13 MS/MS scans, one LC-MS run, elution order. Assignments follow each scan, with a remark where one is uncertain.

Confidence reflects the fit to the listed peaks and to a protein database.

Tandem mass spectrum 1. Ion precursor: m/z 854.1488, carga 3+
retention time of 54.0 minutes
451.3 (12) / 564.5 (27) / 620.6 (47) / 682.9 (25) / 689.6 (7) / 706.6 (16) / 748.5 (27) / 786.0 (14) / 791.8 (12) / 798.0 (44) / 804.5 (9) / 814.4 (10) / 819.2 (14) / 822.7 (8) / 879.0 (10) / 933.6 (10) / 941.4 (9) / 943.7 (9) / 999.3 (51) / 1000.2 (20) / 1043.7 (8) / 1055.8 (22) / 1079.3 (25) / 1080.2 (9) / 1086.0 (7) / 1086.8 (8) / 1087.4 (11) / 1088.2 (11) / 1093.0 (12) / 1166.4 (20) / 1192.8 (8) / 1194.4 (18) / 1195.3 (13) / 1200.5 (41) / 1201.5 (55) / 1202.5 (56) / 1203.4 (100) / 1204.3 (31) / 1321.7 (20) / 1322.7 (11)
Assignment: [TMTpro]-VASLEESEGN[Deamidated]K[TMTpro]QDLK[TMTpro]
Confidence: almost certain, 98%
Molecular formula: C92[13C]21H189N21[15N]6O38; Calculated monoisotopic mass: 2559.4213 Da; Share of listed intensity explained: 34%
Assigned peaks: 451.3 is y1; 564.5 is y2; 620.6 is y5^2; 706.6 is y7^2; 814.4 is y9^2; 879.0 is y10^2; 943.7 is y11^2; 1043.7 is y13^2; 1079.3 is y14^2; 804.5 is b5; 933.6 is b6; 1321.7 is b10; 941.4 is b12^2; 999.3 is b13^2; 1055.8 is b14^2; 1322.7 is b10 M+1

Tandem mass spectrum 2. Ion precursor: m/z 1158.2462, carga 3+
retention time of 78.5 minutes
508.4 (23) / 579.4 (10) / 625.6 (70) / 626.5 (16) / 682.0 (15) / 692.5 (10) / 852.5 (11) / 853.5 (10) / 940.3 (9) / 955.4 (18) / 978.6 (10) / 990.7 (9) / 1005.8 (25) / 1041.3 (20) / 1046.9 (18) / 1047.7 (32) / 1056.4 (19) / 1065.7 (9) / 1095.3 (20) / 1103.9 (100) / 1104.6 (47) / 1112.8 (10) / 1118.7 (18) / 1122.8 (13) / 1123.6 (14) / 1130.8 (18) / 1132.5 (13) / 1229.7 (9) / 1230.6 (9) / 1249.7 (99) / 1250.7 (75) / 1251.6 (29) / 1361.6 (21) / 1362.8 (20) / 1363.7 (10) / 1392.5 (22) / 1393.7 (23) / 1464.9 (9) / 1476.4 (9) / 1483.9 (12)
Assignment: NFPPSQDASGDLYTTSSQLTLPATQC[Carbamidomethyl]LAGK[TMTpro]
Confidence: highly likely, 90%
Molecular formula: C144[13C]7H239N37[15N]2O52S; Calculated monoisotopic mass: 3471.7153 Da; Share of listed intensity explained: 60%
Assigned peaks: 508.4 is y2; 579.4 is y3; 692.5 is y4; 852.5 is y5; 1249.7 is y9; 625.6 is y9^2; 682.0 is y10^2; 940.3 is y15^2; 990.7 is y16^2; 1041.3 is y17^2; 1122.8 is y18^2; 1229.7 is b12; 1392.5 is b13; 1005.8 is b19^2; 1056.4 is b20^2; 1112.8 is b21^2; 1103.9 is b21-H2O^2; 1230.6 is b12 M+1; 1250.7 is y9 M+1

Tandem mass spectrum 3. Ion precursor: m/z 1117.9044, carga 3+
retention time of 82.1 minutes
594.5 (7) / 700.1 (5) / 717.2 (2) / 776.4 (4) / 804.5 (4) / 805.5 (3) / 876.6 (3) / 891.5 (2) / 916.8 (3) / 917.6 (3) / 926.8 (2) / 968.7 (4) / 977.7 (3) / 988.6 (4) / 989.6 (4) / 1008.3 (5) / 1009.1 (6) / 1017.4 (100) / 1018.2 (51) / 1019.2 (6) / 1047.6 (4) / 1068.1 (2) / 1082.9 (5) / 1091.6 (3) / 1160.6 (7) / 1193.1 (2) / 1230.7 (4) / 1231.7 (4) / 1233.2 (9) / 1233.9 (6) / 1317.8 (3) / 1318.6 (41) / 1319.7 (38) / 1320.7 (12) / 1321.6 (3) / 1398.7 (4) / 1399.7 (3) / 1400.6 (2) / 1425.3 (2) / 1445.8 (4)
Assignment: [TMTpro]-ENLDPSNLMPPPN[Deamidated]QTPAPDQPFALSTVR
Confidence: about even, 40%
Also possible: [TMTpro]-ENLDPSN[Deamidated]LMPPPNQTPAPDQPFALSTVR, less likely, 10%; [TMTpro]-ENLDPSNLMPPPNQ[Deamidated]TPAPDQPFALSTVR, less likely, 10%; [TMTpro]-ENLDPSNLMPPPNQTPAPDQPFALSTVR as its M+1 isotope, less likely, 5%
Assigned peaks (first sequence): 1230.7 is y11; 1017.4 is y19^2; 1318.6 is b9; 1445.8 is b24^2; 1319.7 is b9 M+1

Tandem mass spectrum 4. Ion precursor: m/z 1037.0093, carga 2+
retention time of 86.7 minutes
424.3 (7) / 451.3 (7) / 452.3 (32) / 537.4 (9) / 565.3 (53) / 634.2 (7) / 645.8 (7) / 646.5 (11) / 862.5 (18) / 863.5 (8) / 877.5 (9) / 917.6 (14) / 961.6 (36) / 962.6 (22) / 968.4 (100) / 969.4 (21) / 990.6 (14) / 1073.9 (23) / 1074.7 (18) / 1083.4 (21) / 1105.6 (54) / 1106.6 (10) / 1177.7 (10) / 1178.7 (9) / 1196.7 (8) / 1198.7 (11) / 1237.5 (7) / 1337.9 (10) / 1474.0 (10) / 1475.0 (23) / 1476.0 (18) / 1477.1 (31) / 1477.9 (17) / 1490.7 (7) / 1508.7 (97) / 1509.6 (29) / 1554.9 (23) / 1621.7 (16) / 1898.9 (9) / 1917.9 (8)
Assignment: [TMTpro]-FIPGSALN[Deamidated]GMVEMMDR
Confidence: highly likely, 90%
Molecular formula: C83[13C]7H146N20[15N]2O27S3; Calculated monoisotopic mass: 2072.0065 Da; Share of listed intensity explained: 60%
Assigned peaks: 968.4 is y8; 1083.4 is y9; 1196.7 is y10; 634.2 is y11^2; 1508.7 is y14; 1621.7 is y15; 452.3 is b1; 565.3 is b2; 877.5 is b6; 990.6 is b7; 1105.6 is b8; 1898.9 is b15; 1490.7 is y14-H2O; 424.3 is a1; 537.4 is a2; 969.4 is y8 M+1; 1106.6 is b8 M+1; 1509.6 is y14 M+1

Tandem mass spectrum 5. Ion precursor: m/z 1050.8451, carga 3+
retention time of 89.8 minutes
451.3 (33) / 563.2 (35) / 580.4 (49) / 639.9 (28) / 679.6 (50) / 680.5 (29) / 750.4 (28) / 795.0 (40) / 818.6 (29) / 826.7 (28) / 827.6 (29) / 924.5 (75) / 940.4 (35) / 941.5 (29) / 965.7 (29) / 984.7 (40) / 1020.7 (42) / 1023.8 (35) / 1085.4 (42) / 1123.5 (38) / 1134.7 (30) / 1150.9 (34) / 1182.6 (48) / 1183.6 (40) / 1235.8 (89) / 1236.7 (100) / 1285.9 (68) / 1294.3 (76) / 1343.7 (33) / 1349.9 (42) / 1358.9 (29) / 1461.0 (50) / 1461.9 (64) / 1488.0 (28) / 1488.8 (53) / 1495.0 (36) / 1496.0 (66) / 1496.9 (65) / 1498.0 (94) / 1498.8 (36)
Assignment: [TMTpro]-ELMWLN[Deamidated]EK[TMTpro]EEEEVGFDWSDR
Confidence: less likely, 35%
Assigned peaks: 563.2 is y4; 965.7 is y13^2; 1358.9 is y19^2; 827.6 is b8^2; 1085.4 is b12^2; 1488.8 is b19^2; 818.6 is b8-H2O^2

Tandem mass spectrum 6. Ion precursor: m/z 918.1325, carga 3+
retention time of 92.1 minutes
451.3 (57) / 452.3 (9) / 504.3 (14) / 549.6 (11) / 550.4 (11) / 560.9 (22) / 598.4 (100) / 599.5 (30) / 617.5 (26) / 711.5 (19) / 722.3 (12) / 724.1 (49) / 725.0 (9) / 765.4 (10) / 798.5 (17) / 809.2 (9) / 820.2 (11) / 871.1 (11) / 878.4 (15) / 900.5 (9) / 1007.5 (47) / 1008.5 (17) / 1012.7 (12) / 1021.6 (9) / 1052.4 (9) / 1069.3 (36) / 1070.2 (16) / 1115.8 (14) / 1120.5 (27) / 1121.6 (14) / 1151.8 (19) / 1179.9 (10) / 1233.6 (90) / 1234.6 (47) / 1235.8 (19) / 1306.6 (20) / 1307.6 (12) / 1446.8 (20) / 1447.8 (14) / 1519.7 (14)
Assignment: [TMTpro]-GQC[Carbamidomethyl]DLELINVC[Trioxidation]NENSLFK[TMTpro]
Confidence: highly likely, 85%
Molecular formula: C104[13C]14H192N26[15N]4O40S2; Calculated monoisotopic mass: 2751.3705 Da; Share of listed intensity explained: 85%
Assigned peaks: 451.3 is y1; 598.4 is y2; 711.5 is y3; 798.5 is y4; 1306.6 is y8; 1519.7 is y10; 1052.4 is y15^2; 765.4 is b4; 878.4 is b5; 1007.5 is b6; 504.3 is b6^2; 1120.5 is b7; 560.9 is b7^2; 1233.6 is b8; 617.5 is b8^2; 1446.8 is b10; 724.1 is b10^2; 1021.6 is b15^2; 1151.8 is b17^2; 1012.7 is b15-H2O^2; 1069.3 is b16-H2O^2; 452.3 is y1 M+1; 599.5 is y2 M+1; 1008.5 is b6 M+1; 1121.6 is b7 M+1; 1234.6 is b8 M+1; 1307.6 is y8 M+1; 1447.8 is b10 M+1

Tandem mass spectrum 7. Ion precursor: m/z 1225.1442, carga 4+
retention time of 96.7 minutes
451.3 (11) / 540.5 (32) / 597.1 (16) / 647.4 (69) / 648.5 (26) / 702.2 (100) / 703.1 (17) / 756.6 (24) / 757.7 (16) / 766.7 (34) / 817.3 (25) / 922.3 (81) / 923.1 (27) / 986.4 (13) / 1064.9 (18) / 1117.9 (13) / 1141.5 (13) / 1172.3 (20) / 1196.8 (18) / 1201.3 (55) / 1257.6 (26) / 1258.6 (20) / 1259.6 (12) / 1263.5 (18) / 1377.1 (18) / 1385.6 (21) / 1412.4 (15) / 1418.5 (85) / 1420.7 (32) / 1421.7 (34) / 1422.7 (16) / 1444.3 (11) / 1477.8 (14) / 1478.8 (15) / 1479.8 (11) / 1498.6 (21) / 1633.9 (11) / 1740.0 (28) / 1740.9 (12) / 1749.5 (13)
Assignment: [TMTpro]-YYPTAEEVYGPEVETIVQEEDT[Phospho]QPLTEPIIK[TMTpro]PVK[TMTpro]
Confidence: about even, 45%
Also possible: [TMTpro]-YYPTAEEVYGPEVET[Phospho]IVQEEDTQPLTEPIIK[TMTpro]PVK[TMTpro], less likely, 35%
The peaks do not settle the modification site.
Assigned peaks (first sequence): 451.3 is y1; 647.4 is y3; 540.5 is y4^2; 597.1 is y5^2; 702.2 is y7^2; 766.7 is y8^2; 817.3 is y9^2; 922.3 is y11^2; 986.4 is y12^2; 1263.5 is y16^2; 1377.1 is y18^2; 1257.6 is b8; 1420.7 is b9; 1477.8 is b10; 648.5 is y3 M+1; 1258.6 is b8 M+1; 1421.7 is b9 M+1

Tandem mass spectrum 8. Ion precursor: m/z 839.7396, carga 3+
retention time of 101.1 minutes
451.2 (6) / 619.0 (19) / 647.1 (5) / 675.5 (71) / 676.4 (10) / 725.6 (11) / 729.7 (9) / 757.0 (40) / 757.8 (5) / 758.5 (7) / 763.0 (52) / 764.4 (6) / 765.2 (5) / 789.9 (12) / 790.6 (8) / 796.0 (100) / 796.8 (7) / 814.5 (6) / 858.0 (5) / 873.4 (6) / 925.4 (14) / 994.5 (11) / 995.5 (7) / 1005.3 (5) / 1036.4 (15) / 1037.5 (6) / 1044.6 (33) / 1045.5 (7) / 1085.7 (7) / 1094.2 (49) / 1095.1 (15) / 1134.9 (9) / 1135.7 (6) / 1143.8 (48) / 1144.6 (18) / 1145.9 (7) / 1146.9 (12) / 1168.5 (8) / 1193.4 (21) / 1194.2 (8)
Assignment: [TMTpro]-EANFDINQLYDC[Carbamidomethyl]NWVVVN
Confidence: about even, 60%
Assigned peaks: 1005.3 is y8; 1168.5 is y9; 994.5 is b6; 619.0 is b8^2; 675.5 is b9^2; 757.0 is b10^2; 814.5 is b11^2; 1044.6 is b14^2; 1094.2 is b15^2; 1143.8 is b16^2; 1193.4 is b17^2; 873.4 is y7-NH3; 1134.9 is b16-H2O^2; 995.5 is b6 M+1

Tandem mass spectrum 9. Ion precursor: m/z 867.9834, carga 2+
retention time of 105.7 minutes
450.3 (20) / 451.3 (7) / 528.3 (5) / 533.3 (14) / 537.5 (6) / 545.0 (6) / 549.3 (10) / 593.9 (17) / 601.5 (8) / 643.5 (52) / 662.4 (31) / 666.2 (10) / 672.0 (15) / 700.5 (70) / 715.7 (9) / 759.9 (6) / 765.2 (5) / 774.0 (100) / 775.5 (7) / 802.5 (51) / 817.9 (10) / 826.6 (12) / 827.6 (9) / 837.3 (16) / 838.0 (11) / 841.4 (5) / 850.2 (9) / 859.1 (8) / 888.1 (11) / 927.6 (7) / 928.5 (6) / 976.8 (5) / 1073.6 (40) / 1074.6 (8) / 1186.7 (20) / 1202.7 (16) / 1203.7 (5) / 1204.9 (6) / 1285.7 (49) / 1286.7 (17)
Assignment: [TMTpro]-DIPDGATVLVGGFGL
Confidence: highly likely, 90%
Molecular formula: C73[13C]7H128N16[15N]2O24; Calculated monoisotopic mass: 1733.9524 Da; Share of listed intensity explained: 41%
Assigned peaks: 450.3 is y5; 549.3 is y6; 662.4 is y7; 1202.7 is y13; 533.3 is b2; 802.5 is b5; 1073.6 is b8; 1186.7 is b9; 1285.7 is b10; 859.1 is parent-H2O^2; 451.3 is y5 M+1; 1074.6 is b8 M+1; 1203.7 is y13 M+1; 1286.7 is b10 M+1

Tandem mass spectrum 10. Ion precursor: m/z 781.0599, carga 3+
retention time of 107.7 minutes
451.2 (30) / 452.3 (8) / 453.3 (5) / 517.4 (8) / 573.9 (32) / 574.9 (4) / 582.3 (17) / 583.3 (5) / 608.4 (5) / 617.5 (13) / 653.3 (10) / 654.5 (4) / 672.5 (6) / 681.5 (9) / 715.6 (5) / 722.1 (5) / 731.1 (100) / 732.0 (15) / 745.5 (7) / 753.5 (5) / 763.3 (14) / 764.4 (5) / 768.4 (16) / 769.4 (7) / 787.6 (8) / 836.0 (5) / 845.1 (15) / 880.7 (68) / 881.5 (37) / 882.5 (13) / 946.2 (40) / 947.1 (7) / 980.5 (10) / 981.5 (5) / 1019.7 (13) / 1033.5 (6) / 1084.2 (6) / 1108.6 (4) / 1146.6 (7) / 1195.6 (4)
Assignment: [TMTpro]-N[Deamidated]LDQEQLSQVLDAMFER
Confidence: more likely than not, 80%
Also possible: [TMTpro]-NLDQ[Deamidated]EQLSQVLDAMFER, less likely, 10%
The peaks do not settle the modification site.
Assigned peaks (first sequence): 451.2 is y3; 582.3 is y4; 653.3 is y5; 768.4 is y6; 881.5 is y7; 980.5 is y8; 1108.6 is y9; 1195.6 is y10; 1033.5 is b6; 1146.6 is b7; 573.9 is b7^2; 617.5 is b8^2; 681.5 is b9^2; 731.1 is b10^2; 787.6 is b11^2; 845.1 is b12^2; 880.7 is b13^2; 946.2 is b14^2; 1019.7 is b15^2; 1084.2 is b16^2; 608.4 is b8-H2O^2; 672.5 is b9-H2O^2; 722.1 is b10-H2O^2; 836.0 is b12-H2O^2; 452.3 is y3 M+1; 583.3 is y4 M+1; 654.5 is y5 M+1; 769.4 is y6 M+1; 882.5 is y7 M+1; 981.5 is y8 M+1

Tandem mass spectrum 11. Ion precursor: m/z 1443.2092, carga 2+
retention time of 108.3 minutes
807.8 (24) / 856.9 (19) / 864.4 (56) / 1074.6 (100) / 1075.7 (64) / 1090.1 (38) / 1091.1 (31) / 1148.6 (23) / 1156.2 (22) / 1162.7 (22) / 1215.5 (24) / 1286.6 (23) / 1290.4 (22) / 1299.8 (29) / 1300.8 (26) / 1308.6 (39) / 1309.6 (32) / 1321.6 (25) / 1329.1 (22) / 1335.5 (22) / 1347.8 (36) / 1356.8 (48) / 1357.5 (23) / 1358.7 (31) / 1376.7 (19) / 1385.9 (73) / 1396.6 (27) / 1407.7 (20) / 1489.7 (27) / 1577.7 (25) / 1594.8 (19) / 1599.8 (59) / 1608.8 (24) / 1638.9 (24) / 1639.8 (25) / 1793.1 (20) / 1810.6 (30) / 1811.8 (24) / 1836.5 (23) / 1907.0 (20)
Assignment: [TMTpro]-SLAC[Carbamidomethyl]QPISFSGFGAEDDDLGGLGLGP as its M+1 isotope
Confidence: about even, 60%
Assigned peaks: 1489.7 is y16; 1810.6 is y19; 864.4 is b5; 1074.6 is b7; 1308.6 is b9; 1599.8 is b12; 1075.7 is b7 M+1; 1309.6 is b9 M+1; 1811.8 is y19 M+1

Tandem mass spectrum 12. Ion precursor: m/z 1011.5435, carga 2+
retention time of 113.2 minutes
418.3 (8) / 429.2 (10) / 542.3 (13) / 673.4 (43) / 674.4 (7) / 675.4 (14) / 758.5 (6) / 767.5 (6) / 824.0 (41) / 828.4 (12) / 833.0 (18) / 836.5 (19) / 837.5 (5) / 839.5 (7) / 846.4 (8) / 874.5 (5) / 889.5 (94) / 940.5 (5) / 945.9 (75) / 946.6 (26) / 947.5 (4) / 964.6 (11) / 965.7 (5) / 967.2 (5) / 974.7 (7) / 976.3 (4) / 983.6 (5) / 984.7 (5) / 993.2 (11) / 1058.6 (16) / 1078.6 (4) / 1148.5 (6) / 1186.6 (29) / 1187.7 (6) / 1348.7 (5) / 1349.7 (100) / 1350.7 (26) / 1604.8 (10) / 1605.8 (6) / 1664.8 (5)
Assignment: [TMTpro]-LPEADDIQYPSMLLL
Confidence: highly likely, 90%
Molecular formula: C86[13C]7H149N17[15N]2O28S; Calculated monoisotopic mass: 2021.0716 Da; Share of listed intensity explained: 43%
Assigned peaks: 673.4 is y6; 836.5 is y7; 964.6 is y8; 1604.8 is y14; 418.3 is b1; 1058.6 is b7; 1186.6 is b8; 1349.7 is b9; 1664.8 is b12; 674.4 is y6 M+1; 837.5 is y7 M+1; 965.7 is y8 M+1; 1187.7 is b8 M+1; 1350.7 is b9 M+1; 1605.8 is y14 M+1

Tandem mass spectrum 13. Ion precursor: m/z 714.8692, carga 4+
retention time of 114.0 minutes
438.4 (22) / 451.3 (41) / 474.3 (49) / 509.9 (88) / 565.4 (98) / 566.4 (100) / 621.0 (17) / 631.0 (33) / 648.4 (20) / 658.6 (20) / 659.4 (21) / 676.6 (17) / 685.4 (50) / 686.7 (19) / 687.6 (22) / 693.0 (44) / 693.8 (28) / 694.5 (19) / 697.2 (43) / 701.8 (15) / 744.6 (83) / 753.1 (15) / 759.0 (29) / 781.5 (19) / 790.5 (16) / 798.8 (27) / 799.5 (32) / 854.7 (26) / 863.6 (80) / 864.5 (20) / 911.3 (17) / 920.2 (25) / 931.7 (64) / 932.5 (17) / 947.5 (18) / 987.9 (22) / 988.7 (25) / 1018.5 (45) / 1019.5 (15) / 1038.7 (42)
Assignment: [TMTpro]-N[Deamidated]NNIDAAIENIENMLTSENK[TMTpro]
Confidence: less likely, 35%
Also possible: [TMTpro]-NNN[Deamidated]IDAAIENIENMLTSENK[TMTpro], less likely, 30%; [TMTpro]-NN[Deamidated]NIDAAIENIENMLTSENK[TMTpro], less likely, 30%
The peaks do not settle the modification site.
Assigned peaks (first sequence): 451.3 is y1; 565.4 is y2; 781.5 is y4; 621.0 is y8^2; 685.4 is y9^2; 798.8 is y11^2; 863.6 is y12^2; 920.2 is y13^2; 648.4 is b3; 947.5 is b6; 1018.5 is b7; 744.6 is b11^2; 931.7 is b14^2; 987.9 is b15^2; 1038.7 is b16^2; 1019.5 is b7 M+1

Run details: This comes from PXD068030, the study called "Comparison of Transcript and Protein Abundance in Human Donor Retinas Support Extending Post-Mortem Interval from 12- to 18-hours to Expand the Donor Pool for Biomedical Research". The sample comes from Homo sapiens. Sample details: material: retina (macular punch inferior to fovea); mixed in multiplex: post-mortem interval 12 h and 18 h, 7 donors; fraction: high pH fraction 26% acetonitrile. Protein cleavage by trypsin. The measurements used Orbitrap Eclipse as the mass spectrometer and CID for fragmentation. Fragments were measured at unit resolution, so match them within 0.5 m/z.